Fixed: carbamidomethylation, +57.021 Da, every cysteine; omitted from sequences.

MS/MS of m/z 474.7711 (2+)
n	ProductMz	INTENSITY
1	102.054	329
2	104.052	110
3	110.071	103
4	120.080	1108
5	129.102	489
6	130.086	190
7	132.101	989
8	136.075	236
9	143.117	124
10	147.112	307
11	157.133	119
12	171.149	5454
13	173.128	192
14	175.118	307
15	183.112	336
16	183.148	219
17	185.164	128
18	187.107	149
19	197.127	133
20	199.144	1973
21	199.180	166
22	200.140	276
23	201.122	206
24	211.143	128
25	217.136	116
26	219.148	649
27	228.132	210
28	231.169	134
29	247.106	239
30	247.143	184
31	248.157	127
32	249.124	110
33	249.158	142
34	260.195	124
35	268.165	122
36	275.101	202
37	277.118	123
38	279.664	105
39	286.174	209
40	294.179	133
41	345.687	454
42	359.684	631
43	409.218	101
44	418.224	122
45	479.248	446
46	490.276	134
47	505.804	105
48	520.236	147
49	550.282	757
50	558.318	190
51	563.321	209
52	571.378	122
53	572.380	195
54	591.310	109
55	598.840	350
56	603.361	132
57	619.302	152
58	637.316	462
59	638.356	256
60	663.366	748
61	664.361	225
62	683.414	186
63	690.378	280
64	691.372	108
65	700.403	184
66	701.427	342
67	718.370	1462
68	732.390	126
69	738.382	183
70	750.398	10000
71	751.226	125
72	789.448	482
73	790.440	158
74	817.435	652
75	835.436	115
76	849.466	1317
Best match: VVSLAPEVL and a sodium ion in place of a proton (+21.982 Da), position not fixed by the fragments, strong
Observed mass: 947.528 Da
Assignments: 132.10 -> y1, 231.17 -> y2, 479.25 -> y4, 550.28 -> y5, 663.37 -> y6, 750.40 -> y7, 849.47 -> y8, 199.14 -> b2, 286.17 -> b3, 718.37 -> b7, 817.44 -> b8, 732.39 -> y7-H2O, 268.17 -> b3-H2O, 171.15 -> a2, 690.38 -> a7, 789.45 -> a8, 173.13 -> internal SL-CO, 183.11 -> internal SL-H2O, 187.11 -> internal VS, 201.12 -> internal SL

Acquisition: The digest was prepared with trypsin. The mass spectrometer used was Orbitrap Exploris 480, with HCD as the fragmentation method.